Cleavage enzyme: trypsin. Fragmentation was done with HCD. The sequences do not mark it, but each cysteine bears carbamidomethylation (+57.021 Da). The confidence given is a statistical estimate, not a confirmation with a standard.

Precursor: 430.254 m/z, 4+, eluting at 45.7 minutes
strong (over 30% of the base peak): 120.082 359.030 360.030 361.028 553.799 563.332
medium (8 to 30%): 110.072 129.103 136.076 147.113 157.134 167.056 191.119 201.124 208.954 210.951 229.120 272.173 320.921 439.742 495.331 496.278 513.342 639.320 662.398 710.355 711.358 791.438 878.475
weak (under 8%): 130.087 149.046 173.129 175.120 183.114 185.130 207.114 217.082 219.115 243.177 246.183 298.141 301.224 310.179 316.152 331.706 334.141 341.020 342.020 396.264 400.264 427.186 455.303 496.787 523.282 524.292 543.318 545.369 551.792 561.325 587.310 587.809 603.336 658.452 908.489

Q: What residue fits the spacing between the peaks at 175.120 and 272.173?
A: Delta = 97.053; match: proline (P) (residue mass 97.053).

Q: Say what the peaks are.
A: 136.076 -> immonium Y | 157.134 -> a2 | 175.120 -> y1 | 185.130 -> b2 | 272.173 -> y2 | 298.141 -> internal DLS-H2O | 316.152 -> internal DLS | 331.706 -> y5(2+) | 396.264 -> b4-H2O | 400.264 -> y3 | 439.742 -> y7(2+) | 495.331 -> b5-H2O | 496.278 -> y8(2+) | 513.342 -> b5 | 553.799 -> y9(2+) | 563.332 -> y4 | 603.336 -> y10(2+) | 662.398 -> y5 | 791.438 -> y6 | 878.475 -> y7

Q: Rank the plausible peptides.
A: AIKTVVDLSEVYKPR (99%)